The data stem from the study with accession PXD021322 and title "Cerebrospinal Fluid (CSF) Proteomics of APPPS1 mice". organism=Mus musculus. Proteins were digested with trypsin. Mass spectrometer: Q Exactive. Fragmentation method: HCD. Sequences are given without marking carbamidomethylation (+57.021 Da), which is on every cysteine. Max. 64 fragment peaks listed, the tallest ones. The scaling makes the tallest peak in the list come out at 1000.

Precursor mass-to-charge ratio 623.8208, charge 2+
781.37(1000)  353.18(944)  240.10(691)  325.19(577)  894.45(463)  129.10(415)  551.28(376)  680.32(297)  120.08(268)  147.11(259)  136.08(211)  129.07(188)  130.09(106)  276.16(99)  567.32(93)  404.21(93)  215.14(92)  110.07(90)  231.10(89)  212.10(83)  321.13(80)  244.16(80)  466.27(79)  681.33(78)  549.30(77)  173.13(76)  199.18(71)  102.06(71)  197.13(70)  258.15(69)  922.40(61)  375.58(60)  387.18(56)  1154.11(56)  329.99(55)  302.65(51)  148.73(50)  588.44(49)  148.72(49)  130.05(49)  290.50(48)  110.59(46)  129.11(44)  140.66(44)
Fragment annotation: y1 (147.11) | y2 (276.16) | y3 (404.21) | y4 (551.28) | y5 (680.32) | y6 (781.37) | y7 (894.45) | b2 (240.10) | b3 (353.18) | b4 (466.27) | b5 (567.32) | y1-H2O (129.10) | y1-NH3 (130.09) | y2-H2O (258.15) | y3-NH3 (387.18) | b5-H2O (549.30) | a2 (212.10) | a3 (325.19) | int(LT-H2O) (197.13) | int(LT) (215.14) | int(TE) (231.10) | imm E (102.06) | imm F (120.08)
Assignment: [Gln->pyro-Glu]-QQILTEFQEK
Probability: 99%
Other possibilities: none
Modified residues: cyclisation to pyroglutamate on the N-terminus
Calculated monoisotopic mass: 1245.6241 Da
Explained intensity: 81%
Bonds covered: 8 of 9
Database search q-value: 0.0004
Protein: Serine protease inhibitor A3N (Serpina3n, Q91WP6)
Position in protein: 145-154
Species: Mus musculus
Order not fixed by the main ion series: Q1-Q2